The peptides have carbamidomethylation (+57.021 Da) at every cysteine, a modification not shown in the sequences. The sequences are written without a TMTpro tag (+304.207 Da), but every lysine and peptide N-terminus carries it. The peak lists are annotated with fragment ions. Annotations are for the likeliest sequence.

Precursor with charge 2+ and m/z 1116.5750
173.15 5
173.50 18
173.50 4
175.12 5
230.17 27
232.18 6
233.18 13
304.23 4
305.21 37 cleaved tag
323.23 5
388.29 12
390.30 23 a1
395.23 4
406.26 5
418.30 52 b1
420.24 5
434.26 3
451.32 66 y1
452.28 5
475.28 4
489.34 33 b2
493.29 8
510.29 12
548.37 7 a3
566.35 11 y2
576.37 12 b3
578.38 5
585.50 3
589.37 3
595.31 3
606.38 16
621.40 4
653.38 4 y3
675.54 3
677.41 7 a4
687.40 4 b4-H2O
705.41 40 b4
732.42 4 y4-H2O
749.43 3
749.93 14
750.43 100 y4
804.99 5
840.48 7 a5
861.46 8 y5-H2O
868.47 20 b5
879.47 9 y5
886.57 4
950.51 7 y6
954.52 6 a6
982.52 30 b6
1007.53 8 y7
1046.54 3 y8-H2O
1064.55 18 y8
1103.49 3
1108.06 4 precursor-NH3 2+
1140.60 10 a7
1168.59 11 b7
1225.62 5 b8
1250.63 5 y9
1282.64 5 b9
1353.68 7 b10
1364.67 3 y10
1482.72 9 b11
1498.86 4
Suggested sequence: LASEYNWGGAEPSDK
Estimated probability: 0.99
Mods: only the fixed ones | Chemical formula: C87[13C]14H152N20[15N]4O32 | Precursor mass error: -0.0 ppm | Intensity explained: 73% | Bond coverage: 14 of 14 | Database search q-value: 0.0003 | From protein: N-terminal kinase-like protein (Scyl1, Q5M9F8) | Protein's organism: Rattus norvegicus | Precursor neutral mass: 2231.135 Da | Residues the ladder does not order: none

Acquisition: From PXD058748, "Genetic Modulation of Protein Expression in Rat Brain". The sample was prepared from Rattus norvegicus. Conditions of this sample: material: whole brain. Enzyme: trypsin. For these measurements the instrument was Orbitrap Fusion and fragmentation was done by HCD.